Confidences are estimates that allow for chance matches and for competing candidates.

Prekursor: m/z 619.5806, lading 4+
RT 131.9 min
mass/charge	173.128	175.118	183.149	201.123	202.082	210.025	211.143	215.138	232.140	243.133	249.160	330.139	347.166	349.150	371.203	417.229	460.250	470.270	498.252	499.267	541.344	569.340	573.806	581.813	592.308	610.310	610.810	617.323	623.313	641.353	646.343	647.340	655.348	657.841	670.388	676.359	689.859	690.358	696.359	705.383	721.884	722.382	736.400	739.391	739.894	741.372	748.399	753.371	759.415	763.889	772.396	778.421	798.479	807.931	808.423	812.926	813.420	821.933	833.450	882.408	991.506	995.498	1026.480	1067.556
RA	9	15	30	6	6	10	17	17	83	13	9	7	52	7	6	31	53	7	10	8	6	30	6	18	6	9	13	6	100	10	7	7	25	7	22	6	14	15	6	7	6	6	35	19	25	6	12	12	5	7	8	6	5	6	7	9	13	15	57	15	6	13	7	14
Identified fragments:
ion	m/z
internal-VT-CO	173.128
y1	175.118
internal-PL-CO	183.149
internal-VT	201.123
internal-SN	202.082
internal-PL	211.143
y2	232.140
y3-NH3	330.139
y3	347.166
internal-SNF	349.150
b3	371.203
y7(2+)	417.229
y4	460.250
b4	470.270
b13(3+)	499.267
a5	541.344
b5	569.340
b10(2+)	581.813
y5	623.313
b11-H2O(2+)	646.343
b11(2+)	655.348
b6	670.388
y6	736.400
b13-H2O(2+)	739.391
b13-H2O(2+) isotope	739.894
b13(2+)	748.399
b7	798.479
b14-H2O(2+)	812.926
b14-NH3(2+)	813.420
b14(2+)	821.933
y7	833.450
y9	1067.556
Top candidate: VRDVVTKYSNFVSFPLYLN(+0.98)GR (99%)
Modifications: deamidation on N19
Formula: C115H175N29O32
Theoretical neutral mass: 2474.2958 Da
Mass error: -1.0 ppm
Matched intensity: 73%
Bonds covered: 16 of 20
Source protein: Heat shock protein 75 kDa, mitochondrial (TRAP1, Q12931)
Residues: 270-290
Taxon: Homo sapiens
Stretches of unproven order: V1-D3, Y8-N10

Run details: Species in the dataset: Homo sapiens and Mus musculus. The sample was digested using trypsin. Data acquired on Q Exactive.